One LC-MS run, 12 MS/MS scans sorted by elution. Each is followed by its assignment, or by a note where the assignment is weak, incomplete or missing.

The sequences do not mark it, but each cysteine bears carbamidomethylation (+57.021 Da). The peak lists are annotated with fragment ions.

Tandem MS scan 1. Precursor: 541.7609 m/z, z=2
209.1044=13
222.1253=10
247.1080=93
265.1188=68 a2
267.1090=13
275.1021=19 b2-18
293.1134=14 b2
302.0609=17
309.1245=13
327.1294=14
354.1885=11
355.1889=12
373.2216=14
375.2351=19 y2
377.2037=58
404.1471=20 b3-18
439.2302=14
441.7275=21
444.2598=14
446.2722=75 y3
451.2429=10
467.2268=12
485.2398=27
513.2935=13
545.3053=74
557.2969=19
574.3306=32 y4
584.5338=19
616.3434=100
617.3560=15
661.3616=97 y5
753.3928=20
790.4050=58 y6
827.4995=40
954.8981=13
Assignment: EYESQAK(+72.02)R (90%)
Share of listed intensity explained: 37%
Cleavages seen: 5 of 7

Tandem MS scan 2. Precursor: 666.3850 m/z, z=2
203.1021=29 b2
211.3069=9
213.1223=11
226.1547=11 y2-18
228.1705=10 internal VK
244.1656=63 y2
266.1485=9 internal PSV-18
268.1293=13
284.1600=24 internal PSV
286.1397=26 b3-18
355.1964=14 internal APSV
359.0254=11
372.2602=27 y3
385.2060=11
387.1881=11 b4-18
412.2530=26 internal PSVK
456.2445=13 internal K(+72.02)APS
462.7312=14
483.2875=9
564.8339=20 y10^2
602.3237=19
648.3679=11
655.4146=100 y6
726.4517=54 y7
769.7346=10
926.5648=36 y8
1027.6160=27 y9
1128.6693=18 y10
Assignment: TTTTK(+72.02)APSVKPK with an M+1 precursor (90%)
Share of listed intensity explained: 81%
Cleavages seen: 7 of 11

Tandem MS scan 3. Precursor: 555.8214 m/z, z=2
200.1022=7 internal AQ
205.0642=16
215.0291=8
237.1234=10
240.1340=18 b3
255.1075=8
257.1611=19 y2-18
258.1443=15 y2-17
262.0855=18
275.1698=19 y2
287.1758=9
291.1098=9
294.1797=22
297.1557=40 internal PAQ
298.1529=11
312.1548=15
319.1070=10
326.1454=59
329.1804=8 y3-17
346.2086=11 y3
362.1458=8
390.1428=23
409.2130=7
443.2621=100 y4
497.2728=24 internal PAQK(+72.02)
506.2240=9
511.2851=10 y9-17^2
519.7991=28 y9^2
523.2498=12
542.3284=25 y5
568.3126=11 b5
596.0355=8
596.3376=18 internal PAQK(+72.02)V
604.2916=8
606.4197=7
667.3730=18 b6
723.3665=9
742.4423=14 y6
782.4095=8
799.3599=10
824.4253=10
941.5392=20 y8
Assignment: APAQK(+72.02)VPAQK with an M+1 precursor (90%)
Share of listed intensity explained: 57%
Cleavages seen: 8 of 9

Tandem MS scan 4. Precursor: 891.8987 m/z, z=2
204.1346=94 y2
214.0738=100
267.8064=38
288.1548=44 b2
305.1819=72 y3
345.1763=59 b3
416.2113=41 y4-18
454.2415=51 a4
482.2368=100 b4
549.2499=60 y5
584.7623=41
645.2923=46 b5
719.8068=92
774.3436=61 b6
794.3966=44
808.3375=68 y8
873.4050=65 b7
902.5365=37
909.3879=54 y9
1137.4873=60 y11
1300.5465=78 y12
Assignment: SK(+72.02)GHYEVTGSDDETGK with an M+1 precursor (90%)
Share of listed intensity explained: 73%
Cleavages seen: 10 of 15

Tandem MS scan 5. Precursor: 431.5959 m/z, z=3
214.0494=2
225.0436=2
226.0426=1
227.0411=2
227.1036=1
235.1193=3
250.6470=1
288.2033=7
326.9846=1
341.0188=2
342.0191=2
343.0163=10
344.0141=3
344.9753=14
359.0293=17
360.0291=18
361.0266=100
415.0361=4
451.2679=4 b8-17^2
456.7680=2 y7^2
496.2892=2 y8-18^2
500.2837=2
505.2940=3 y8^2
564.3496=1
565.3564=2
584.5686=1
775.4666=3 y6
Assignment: IGLPHSIK(+72.02)LSR (35%); alternatively something unlisted (65%)

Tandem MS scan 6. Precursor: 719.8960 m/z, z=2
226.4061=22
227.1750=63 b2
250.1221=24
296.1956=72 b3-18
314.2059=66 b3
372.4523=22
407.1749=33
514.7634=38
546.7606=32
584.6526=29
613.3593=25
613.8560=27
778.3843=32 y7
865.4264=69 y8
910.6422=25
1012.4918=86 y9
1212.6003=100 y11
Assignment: IISIFSGTEK(+72.02)GSK (35%); alternatively something unlisted (65%)

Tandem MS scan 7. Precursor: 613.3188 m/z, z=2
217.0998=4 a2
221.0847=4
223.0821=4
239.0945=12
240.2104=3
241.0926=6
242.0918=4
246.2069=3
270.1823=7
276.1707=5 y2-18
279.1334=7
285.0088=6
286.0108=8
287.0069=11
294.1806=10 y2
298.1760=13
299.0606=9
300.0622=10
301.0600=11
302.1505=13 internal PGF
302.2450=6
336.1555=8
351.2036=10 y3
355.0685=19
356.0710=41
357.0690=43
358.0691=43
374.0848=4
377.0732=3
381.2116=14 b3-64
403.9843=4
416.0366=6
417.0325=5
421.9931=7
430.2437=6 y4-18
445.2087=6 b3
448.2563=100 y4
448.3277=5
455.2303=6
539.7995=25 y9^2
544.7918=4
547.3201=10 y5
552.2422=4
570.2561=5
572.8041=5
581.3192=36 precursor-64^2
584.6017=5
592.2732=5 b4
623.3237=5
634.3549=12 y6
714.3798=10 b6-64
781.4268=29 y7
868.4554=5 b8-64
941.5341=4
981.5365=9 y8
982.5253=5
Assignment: M(+15.99)PK(+72.02)FSVPGFK (75%); alternatively something unlisted (25%)

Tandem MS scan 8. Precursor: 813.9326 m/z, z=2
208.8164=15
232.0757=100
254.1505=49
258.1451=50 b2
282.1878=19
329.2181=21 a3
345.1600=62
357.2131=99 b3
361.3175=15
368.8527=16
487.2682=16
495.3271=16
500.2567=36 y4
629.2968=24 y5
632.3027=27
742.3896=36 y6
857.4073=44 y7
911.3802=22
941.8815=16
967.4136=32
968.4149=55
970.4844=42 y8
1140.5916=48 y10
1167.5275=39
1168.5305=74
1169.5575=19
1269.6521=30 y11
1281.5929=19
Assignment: K(+72.02)GVEGLIDIENPNR with an M+1 precursor (90%)
Share of listed intensity explained: 41%
Cleavages seen: 8 of 13

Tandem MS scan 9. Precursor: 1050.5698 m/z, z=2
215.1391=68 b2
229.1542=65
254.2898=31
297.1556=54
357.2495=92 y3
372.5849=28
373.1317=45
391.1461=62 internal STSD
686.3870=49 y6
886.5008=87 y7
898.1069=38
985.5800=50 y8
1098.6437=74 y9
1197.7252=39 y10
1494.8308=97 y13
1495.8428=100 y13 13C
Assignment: TISTSDPAEVLVK(+72.02)NSQPIK with an M+1 precursor (40%); alternatively something unlisted (60%)

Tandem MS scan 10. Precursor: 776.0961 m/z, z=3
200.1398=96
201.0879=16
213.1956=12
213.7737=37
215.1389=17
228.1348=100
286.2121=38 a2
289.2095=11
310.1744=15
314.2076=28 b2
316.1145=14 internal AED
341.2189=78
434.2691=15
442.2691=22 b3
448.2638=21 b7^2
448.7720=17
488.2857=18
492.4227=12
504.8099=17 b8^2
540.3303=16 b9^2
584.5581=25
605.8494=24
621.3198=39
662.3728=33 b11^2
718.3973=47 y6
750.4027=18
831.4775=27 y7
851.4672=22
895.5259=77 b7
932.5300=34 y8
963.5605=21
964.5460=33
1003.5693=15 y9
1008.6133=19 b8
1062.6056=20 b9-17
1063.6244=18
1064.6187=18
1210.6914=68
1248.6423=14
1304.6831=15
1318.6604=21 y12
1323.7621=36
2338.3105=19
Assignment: K(+72.02)LQKPVEIAEDATLEETLVK (40%); alternatively something unlisted (60%)

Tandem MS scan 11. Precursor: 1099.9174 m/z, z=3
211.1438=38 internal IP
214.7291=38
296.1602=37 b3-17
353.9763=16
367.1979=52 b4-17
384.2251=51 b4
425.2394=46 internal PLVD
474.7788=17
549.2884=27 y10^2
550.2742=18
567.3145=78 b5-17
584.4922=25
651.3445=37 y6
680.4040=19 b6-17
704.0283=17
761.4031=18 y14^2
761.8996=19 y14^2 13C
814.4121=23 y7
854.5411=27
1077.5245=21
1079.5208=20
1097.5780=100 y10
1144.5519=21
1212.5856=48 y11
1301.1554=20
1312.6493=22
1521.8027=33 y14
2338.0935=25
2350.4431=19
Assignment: QIAAK(+72.02)IDSIPHLNNSTPLVDPSVYGYGVQK with an M+1 precursor (30%); alternatively something unlisted (70%)

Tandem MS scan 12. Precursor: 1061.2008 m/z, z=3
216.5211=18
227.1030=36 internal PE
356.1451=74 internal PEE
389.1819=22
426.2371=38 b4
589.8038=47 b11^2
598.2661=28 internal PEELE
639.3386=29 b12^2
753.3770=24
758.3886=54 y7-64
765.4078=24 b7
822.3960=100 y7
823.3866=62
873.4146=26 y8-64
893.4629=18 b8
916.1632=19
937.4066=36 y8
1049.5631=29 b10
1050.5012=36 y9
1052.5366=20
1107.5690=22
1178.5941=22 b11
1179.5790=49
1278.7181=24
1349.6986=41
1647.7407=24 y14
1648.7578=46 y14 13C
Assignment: K(+72.02)GPAPELQGVEVALAPEELELDPMAM(+15.99)TQK with an M+2 precursor (25%); alternatively K(+72.02)GPAPELQGVEVALAPEELELDPM(+15.99)AMTQK with an M+2 precursor (15%); alternatively something unlisted (60%)
Localization is not certain.

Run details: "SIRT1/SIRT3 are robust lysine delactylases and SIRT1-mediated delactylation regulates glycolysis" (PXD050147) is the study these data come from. Derived from Homo sapiens. Recorded for this sample: strain: HepG2; material: cells; health: hepatoblastoma; genotype: SIRT1 knockout; extract: lysine lactylation peptide enrichment (pan anti-Kla). The protease here was trypsin. Fragmentation: HCD; instrument: Q Exactive HF.